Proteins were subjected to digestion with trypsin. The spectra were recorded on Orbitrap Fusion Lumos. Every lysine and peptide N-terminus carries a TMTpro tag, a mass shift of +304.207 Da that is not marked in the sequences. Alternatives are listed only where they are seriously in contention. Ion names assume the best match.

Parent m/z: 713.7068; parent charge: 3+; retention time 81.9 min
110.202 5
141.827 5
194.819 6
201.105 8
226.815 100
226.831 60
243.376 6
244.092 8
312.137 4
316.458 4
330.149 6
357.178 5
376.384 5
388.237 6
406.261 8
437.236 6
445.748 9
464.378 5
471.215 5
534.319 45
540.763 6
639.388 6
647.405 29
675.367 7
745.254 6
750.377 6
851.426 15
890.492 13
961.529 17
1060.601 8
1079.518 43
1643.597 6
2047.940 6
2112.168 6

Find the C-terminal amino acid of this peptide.
R, that is, arginine.

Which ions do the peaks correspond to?
534.319	b2
1079.518	y9
647.405	b3
961.529	b6
851.426	y7
890.492	b5
1060.601	b7
406.261	b1
330.149	int(PMT)
750.377	y6
357.178	int(LQD)
312.137	int(PMT-H2O)

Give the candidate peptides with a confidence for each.
TQLQDAVPMTLGQ[Deamidated]EFR [0.90]

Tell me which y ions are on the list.
y6, y7 and y9.

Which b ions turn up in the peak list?
b1, b2, b3, b5, b6 and b7.

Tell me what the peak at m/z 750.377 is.
m/z 750.377 is identified as y6, representing the last 6 residues (LGQEFR), charge 1+.